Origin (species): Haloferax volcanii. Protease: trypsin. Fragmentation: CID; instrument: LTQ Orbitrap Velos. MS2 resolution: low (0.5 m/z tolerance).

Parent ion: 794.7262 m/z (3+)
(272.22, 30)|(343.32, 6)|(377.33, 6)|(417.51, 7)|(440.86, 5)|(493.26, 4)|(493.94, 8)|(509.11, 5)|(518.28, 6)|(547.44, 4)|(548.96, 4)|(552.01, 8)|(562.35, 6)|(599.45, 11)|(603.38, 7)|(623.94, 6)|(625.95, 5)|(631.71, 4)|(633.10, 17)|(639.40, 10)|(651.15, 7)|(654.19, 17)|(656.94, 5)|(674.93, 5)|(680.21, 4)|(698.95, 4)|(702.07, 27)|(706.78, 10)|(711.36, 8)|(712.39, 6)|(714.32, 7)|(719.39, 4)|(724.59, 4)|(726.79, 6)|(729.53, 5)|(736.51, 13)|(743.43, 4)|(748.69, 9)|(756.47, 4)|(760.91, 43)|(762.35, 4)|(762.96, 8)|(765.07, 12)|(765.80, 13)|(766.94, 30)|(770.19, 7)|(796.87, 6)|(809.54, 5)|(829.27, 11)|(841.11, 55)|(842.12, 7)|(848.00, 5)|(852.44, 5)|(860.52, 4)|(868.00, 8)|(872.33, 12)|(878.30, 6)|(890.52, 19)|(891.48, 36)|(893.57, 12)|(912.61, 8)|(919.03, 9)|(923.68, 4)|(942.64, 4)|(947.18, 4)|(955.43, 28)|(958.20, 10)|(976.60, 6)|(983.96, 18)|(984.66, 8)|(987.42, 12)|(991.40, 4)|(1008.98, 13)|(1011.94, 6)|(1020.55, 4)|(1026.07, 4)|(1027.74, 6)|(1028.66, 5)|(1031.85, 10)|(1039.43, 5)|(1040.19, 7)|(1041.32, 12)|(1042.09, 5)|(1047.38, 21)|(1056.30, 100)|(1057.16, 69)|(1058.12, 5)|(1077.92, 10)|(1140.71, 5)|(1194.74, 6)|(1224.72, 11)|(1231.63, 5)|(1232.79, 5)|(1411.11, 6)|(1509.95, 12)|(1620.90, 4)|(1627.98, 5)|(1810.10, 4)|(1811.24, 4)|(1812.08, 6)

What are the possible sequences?
AMVDGEVSVSPLAVHHGHATDPR
Assignment confidence: almost certain, 99%

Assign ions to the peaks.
{"272.22": "y2", "377.33": "y7++", "599.45": "y11++", "841.11": "y16++", "955.43": "y18++", "983.96": "y19++", "1041.32": "y20++", "603.38": "b6", "912.61": "b18++", "1056.30": "b21++", "736.51": "y7-NH3", "872.33": "y8-H2O", "890.52": "y8 or y17++"}

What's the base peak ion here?
The ion observed at m/z 1056.30 is b21++. It represents the first 21 residues (AMVDGEVSVSPLAVHHGHATD), charge 2+.

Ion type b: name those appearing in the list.
b6, b18 and b21.

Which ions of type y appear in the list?
y2, y7, y11, y16, y18, y19 and y20.

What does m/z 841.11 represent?
Ion: y16++. m/z: 841.11. Corresponds to the last 16 residues (SVSPLAVHHGHATDPR), charge 2+.